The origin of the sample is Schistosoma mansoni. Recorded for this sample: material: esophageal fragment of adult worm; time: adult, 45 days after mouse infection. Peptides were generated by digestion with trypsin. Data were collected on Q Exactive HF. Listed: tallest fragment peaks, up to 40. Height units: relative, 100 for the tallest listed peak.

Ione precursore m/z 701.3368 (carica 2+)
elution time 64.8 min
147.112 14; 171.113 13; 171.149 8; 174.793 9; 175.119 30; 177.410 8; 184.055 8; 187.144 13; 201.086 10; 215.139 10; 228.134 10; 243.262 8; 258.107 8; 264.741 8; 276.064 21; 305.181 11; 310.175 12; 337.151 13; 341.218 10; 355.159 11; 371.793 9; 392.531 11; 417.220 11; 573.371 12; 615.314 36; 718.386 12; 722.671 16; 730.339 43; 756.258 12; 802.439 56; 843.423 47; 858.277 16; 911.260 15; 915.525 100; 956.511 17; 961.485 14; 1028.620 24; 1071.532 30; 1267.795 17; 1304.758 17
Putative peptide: AVC[+57.0215]DILDASFYK - 0.99
Calculated mass: 1400.6646 Da | Cleavages seen: 8 of 11 | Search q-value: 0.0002 | Protein's organism: Schistosoma mansoni
Peaks accounted for: 147.112 -> y1, 310.175 -> y2, 615.314 -> y5, 730.339 -> y6, 843.423 -> y7, 956.511 -> y8, 1071.532 -> y9, 171.113 -> b2